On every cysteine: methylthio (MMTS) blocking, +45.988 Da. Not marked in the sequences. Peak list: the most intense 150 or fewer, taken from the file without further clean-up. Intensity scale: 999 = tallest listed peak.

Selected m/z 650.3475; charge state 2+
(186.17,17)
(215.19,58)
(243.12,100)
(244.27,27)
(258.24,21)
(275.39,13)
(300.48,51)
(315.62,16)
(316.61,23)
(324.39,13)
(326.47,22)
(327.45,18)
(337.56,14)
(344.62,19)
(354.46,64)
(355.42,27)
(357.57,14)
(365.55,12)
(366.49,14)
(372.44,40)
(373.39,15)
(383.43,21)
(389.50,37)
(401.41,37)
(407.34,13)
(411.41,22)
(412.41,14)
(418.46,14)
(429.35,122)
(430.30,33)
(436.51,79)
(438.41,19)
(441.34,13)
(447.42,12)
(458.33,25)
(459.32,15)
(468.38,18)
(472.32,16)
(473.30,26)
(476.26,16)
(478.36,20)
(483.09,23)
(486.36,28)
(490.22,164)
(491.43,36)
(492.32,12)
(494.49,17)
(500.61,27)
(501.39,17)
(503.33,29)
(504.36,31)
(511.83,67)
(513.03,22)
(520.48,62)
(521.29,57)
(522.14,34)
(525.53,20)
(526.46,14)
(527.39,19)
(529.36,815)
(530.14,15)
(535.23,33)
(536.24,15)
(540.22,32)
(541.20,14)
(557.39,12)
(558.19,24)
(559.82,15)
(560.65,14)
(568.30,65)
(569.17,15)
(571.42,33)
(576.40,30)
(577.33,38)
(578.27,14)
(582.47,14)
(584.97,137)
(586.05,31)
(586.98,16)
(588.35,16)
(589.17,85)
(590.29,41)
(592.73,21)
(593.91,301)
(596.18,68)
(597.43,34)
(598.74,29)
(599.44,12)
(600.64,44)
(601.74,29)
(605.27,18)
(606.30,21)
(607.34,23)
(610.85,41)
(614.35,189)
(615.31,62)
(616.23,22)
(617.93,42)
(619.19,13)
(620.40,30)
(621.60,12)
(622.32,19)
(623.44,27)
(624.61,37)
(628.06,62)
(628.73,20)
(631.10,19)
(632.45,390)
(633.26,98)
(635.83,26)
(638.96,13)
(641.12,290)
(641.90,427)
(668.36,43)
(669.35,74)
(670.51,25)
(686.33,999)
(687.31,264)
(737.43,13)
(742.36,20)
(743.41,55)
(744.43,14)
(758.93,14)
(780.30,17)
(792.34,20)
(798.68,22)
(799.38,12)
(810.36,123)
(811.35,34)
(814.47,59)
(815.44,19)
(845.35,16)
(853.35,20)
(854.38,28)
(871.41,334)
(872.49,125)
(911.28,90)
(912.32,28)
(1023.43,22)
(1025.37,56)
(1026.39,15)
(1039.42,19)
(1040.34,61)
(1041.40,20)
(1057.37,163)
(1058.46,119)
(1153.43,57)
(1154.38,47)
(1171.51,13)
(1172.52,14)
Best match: IEGEGKPVTNQK
Confidence in the match: very high, 99%
Modified residues: none; Chemical formula: C55H94N16O20; Calculated mass: 1298.6830 Da; Precursor mass error: -2.0 ppm; Intensity explained: 57%; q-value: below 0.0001; Observed mass: 1298.680 Da; Residues the ladder does not order: G3-E4
Ions assigned:
a2 215.19
b2 243.12
b4 429.35
b4 isotope 430.30
y4 490.22
y10²⁺ 529.36
y11-H2O²⁺ 584.97
y5 589.17
y5 isotope 590.29
y11²⁺ 593.91
b6-H2O 596.18
b6 614.35
b6 isotope 615.31
prec-H2O²⁺ 641.12
y6-H2O 668.36
y6 686.33
y6 isotope 687.31
b8 810.36
b8 isotope 811.35
y7 814.47
y7 isotope 815.44
y8-H2O 853.35
y8-NH3 854.38
y8 871.41
y8 isotope 872.49
b9 911.28
b9 isotope 912.32
b10 1025.37
b10 isotope 1026.39
y10 1057.37
y10 isotope 1058.46
b11 1153.43
b11 isotope 1154.38

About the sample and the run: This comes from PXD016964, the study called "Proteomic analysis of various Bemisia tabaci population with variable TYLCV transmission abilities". organism=Bemisia tabaci. Conditions of this sample: material: whole adult insects; medium: cotton seedlings. The proteins had been digested by trypsin. Instrument = LTQ Orbitrap Velos. Fragment masses are of low resolution, good to about 0.5 m/z.